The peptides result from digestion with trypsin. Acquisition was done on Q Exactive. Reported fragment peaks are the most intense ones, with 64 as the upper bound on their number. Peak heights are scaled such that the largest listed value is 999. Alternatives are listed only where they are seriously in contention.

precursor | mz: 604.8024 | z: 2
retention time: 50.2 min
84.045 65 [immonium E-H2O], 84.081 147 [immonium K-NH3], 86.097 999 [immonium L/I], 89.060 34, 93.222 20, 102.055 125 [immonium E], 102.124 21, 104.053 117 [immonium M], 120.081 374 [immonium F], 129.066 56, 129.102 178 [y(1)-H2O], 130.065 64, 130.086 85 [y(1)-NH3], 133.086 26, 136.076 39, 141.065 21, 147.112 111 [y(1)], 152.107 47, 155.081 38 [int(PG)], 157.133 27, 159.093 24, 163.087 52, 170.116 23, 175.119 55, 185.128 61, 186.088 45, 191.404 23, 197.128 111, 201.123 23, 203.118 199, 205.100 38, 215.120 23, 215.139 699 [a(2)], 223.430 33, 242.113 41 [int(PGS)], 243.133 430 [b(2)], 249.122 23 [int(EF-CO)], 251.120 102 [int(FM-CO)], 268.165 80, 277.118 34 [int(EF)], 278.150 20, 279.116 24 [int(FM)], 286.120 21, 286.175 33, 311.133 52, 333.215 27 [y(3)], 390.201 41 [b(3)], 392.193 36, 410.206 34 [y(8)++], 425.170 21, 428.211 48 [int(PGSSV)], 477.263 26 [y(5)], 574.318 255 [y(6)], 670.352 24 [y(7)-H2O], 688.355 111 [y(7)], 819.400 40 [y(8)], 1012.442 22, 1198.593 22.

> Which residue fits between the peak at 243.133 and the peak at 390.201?
The peaks are 147.068 apart, matching phenylalanine (F) with residue mass 147.068.

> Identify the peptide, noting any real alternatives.
LEFMNPGSSVK 99%

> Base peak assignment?
Peak m/z 86.097 -> immonium L/I: the immonium ion of leucine or isoleucine.

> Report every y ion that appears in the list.
y1, y3, y5, y6, y7 and y8.

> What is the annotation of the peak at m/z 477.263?
m/z 477.263 = y(5); the last 5 residues (GSSVK), charge 1+.